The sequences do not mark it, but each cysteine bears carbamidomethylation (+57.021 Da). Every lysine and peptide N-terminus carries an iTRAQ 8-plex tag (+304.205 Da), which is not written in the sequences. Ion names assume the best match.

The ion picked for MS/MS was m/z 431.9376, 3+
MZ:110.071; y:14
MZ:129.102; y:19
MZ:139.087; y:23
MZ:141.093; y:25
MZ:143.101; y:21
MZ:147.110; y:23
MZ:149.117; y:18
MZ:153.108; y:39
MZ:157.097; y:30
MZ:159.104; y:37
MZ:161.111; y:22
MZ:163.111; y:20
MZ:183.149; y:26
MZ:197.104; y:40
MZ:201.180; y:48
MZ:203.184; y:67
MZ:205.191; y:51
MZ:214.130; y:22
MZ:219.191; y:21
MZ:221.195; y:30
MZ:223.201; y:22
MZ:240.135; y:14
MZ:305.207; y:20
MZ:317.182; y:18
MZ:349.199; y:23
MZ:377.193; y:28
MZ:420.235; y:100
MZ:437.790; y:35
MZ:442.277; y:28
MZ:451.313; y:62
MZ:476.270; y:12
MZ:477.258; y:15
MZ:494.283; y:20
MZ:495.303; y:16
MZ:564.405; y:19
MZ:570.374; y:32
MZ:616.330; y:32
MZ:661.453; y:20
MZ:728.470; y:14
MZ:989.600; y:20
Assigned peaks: y1+ = 451.313, y2+ = 564.405, y3+ = 661.453
Shortlist: {"AAGEPIK": "high"}
Modifications: only the fixed ones
Elemental formula: C44[13C]14H100N14[15N]2O16
Monoisotopic mass: 1292.7914 Da
Precursor mass error: -0.3 ppm
Bond coverage: 3 of 6
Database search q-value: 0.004
Order not fixed by the main ion series: A1-E4

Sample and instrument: This one is from Sus scrofa domesticus. The sample: run type: fraction series; strain: Duroc x Landrace x Large White crossbred; material: longissimus dorsi skeletal muscle; multiplexed diets: control (1.31% lysine), lysine deficiency (0.83% lysine), lysine rescue, pooled reference; fraction: 12. The peptides come from proteins digested with trypsin. Spectra were acquired by HCD fragmentation; the instrument was Orbitrap Fusion.